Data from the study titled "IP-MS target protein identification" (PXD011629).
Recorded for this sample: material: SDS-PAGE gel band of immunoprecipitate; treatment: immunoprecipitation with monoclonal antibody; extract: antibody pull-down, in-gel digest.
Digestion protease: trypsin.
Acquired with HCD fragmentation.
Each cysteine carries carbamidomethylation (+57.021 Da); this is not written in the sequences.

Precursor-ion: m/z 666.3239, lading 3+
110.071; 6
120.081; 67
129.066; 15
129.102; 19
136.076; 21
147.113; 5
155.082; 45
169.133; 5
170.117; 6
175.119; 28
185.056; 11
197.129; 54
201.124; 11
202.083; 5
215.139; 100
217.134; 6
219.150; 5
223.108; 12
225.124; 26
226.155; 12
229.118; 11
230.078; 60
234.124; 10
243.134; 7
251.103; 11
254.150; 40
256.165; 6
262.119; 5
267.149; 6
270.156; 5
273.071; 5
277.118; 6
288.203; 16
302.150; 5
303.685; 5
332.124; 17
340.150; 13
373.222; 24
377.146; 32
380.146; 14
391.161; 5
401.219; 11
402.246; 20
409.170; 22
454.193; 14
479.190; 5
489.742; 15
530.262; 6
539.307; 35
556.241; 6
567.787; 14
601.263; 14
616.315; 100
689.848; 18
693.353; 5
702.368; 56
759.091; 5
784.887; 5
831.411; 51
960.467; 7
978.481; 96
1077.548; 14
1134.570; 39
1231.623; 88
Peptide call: EIDNFFPGVFEYHNIR
Confidence: 0.99
Other candidates: nothing close
PTMs: none
Elemental formula: C94H129N23O26
Mass error: +1.0 ppm
Explained intensity: 79%
Cleavages seen: 12 of 15
Source protein: Protein phosphatase Slingshot homolog 2 (SSH2, Q76I76)
Protein positions: 343-358
Order taken from the database: E1-I2, D3-F5
Fragment ions:
m/z 110.071: H immonium
m/z 120.081: F immonium
m/z 136.076: Y immonium
m/z 155.082: int(PG)
m/z 175.119: y1
m/z 201.124: int(ID-CO)
m/z 202.083: int(DN-CO)
m/z 215.139: a2
m/z 225.124: b2-H2O
m/z 229.118: int(ID)
m/z 230.078: int(DN)
m/z 234.124: int(NF-CO)
m/z 243.134: b2
m/z 254.150: int(PGV)
m/z 262.119: int(NF)
m/z 270.156: y4++
m/z 277.118: int(FE)
m/z 288.203: y2
m/z 302.150: int(FPG)
m/z 340.150: b3-H2O
m/z 377.146: int(DNF)
m/z 401.219: int(FPGV)
m/z 402.246: y3
m/z 454.193: b4-H2O
m/z 489.742: y7++
m/z 530.262: int(PGVFE)
m/z 539.307: y4
m/z 567.787: y9++
m/z 601.263: b5-H2O
m/z 616.315: y10++
m/z 689.848: y11++
m/z 702.368: y5
m/z 831.411: y6
m/z 960.467: y7-H2O
m/z 978.481: y7
m/z 1077.548: y8
m/z 1134.570: y9
m/z 1231.623: y10